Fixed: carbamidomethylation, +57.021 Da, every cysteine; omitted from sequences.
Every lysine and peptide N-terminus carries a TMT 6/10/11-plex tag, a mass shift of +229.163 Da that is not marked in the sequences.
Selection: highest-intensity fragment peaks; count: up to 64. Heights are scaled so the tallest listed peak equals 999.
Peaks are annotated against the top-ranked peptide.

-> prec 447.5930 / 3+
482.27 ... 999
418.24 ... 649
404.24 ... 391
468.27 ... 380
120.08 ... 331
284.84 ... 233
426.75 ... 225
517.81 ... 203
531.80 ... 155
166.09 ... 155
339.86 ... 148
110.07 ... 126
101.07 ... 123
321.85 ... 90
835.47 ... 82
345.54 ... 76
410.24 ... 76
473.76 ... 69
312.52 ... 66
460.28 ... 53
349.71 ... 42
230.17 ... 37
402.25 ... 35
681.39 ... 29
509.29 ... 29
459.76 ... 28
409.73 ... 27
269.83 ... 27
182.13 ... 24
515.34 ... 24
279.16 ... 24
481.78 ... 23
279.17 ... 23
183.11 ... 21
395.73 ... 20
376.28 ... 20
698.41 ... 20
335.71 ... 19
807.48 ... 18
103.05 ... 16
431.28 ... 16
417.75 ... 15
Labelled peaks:
ion	m/z
y1 +F	166.09
y2 +L	279.17
b4	698.41
b4++	349.71
b5 +H	835.47
b5++	418.24
b6++ +Q	482.27
b7++ +V	531.80
b4-NH3	681.39
b5-NH3++	409.73
b6-NH3++	473.76
a5	807.48
imm(Q)	101.07
imm(H)	110.07
imm(F)	120.08
tag ion	230.17
Peptide: SRPQHQVLF
Confidence: almost certain, 98%
Other possibilities: none
Chemical formula: C58[13C]4H98N17[15N]O15 | Theoretical neutral mass: 1339.7564 Da | Error: +0.6 ppm | Explained intensity: 56% | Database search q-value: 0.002 | Protein match: Platelet endothelial cell adhesion molecule (Pecam1, Q3SWT0) | Protein positions: 57-65 | Neutral mass: 1339.757 Da | Order not fixed by the main ion series: S1-Q4

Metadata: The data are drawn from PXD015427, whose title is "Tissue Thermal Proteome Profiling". This sample is of Rattus norvegicus origin. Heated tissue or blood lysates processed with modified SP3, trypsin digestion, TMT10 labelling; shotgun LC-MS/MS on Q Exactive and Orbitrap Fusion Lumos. Digestion enzyme: trypsin. Fragmentation mode: HCD.